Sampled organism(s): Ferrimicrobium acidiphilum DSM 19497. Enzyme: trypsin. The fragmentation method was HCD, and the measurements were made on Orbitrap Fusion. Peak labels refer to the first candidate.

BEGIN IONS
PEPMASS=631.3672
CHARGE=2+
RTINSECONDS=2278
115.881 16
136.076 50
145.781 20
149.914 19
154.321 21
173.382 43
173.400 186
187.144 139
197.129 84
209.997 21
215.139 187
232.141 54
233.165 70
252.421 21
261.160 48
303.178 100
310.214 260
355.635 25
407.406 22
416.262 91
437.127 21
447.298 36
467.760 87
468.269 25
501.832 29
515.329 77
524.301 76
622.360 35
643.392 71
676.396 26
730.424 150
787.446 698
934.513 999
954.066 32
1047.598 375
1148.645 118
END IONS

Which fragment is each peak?
232.141 y2
303.178 y3
416.262 y4
515.329 y5
643.392 y6
730.424 y7
787.446 y8
934.513 y9
467.760 y9++
1047.598 y10
524.301 y10++
1148.645 y11
215.139 b2
197.129 b2-H2O
310.214 b3-H2O
187.144 a2
622.360 prec-H2O++
233.165 internal IF-CO
261.160 internal IF

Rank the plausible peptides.
1. ITIFGSQVLAGR, 0.99

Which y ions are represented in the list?
y2, y3, y4, y5, y6, y7, y8, y9, y10 and y11.

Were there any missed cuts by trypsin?
It has none.

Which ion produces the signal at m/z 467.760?
Identity of m/z 467.760: y9++ - the last 9 residues (FGSQVLAGR), charge 2+.

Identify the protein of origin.
H(+)/Cl(-) exchange transporter ClcA (clcA, A0A0D8FWP2), residues 424 to 435.